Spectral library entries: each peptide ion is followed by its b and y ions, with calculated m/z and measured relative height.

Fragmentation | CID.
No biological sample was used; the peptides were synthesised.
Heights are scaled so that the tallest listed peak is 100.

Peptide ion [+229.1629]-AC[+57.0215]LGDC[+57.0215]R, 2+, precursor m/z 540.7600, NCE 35
1) 175.119=1 "y1"
2) 301.207=3 "b1"
3) 335.150=89 "y2"
4) 461.238=4 "b2"
5) 507.198=1 "y4"
6) 574.322=4 "b3"
7) 620.282=1 "y5"
8) 631.344=3 "b4"
9) 746.370=100 "b5"
10) 780.313=2 "y6"
11) 906.401=3 "b6"

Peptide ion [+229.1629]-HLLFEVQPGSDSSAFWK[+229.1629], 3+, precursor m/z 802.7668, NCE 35
1) 355.215=9 "y3^2+"
2) 367.229=2 "b1"
3) 370.736=2 "b4^2+"
4) 376.276=37 "y1"
5) 435.258=27 "b5^2+"
6) 477.766=1 "y6^2+"
7) 480.313=5 "b2"
8) 484.792=19 "b6^2+"
9) 535.279=7 "y7^2+"
10) 548.821=64 "b7^2+"
11) 562.355=55 "y2"
12) 578.795=2 "y8^2+"
13) 593.397=10 "b3"
14) 597.348=4 "b8^2+"
15) 607.306=2 "y9^2+"
16) 625.858=7 "b9^2+"
17) 655.833=100 "y10^2+"
18) 669.374=4 "b10^2+"
19) 709.423=56 "y3"
20) 719.862=13 "y11^2+"
21) 726.888=10 "b11^2+"
22) 740.466=11 "b4"
23) 769.396=10 "y12^2+"
24) 770.404=30 "b12^2+"
25) 780.461=70 "y4"
26) 813.920=8 "b13^2+"
27) 833.917=2 "y13^2+"
28) 849.438=30 "b14^2+"
29) 867.493=11 "y5"
30) 869.508=12 "b5"
31) 907.452=2 "y14^2+"
32) 922.973=49 "b15^2+"
33) 954.525=12 "y6"
34) 963.994=2 "y15^2+"
35) 968.577=20 "b6"
36) 1016.012=26 "b16^2+"
37) 1020.536=2 "y16^2+"
38) 1069.552=5 "y7"
39) 1096.635=70 "b7"
40) 1156.584=3 "y8"
41) 1193.688=1 "b8"
42) 1213.605=3 "y9"
43) 1250.709=20 "b9"
44) 1310.658=40 "y10"
45) 1337.741=1 "b10"
46) 1438.716=2 "y11"

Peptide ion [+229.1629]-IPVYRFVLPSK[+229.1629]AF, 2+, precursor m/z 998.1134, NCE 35
1) 343.254=25 "b1"
2) 440.307=3 "b2"
3) 446.279=2 "y6^2+"
4) 503.308=3 "b6^2+"
5) 539.375=3 "b3"
6) 569.347=4 "y8^2+"
7) 594.381=9 "y3"
8) 609.384=6 "b8^2+"
9) 681.413=13 "y4"
10) 701.426=2 "b10^2+"
11) 728.929=17 "y10^2+"
12) 778.466=100 "y5"
13) 826.990=54 "y12^2+"
14) 858.540=16 "b5"
15) 880.055=64 "b11^2+"
16) 891.550=56 "y6"
17) 915.574=61 "b12^2+"
18) 1104.677=23 "b7"
19) 1137.687=23 "y8"
20) 1217.761=63 "b8"
21) 1293.788=3 "y9"
22) 1401.846=11 "b10"
23) 1456.851=10 "y10"
24) 1555.920=5 "y11"
25) 1652.973=76 "y12"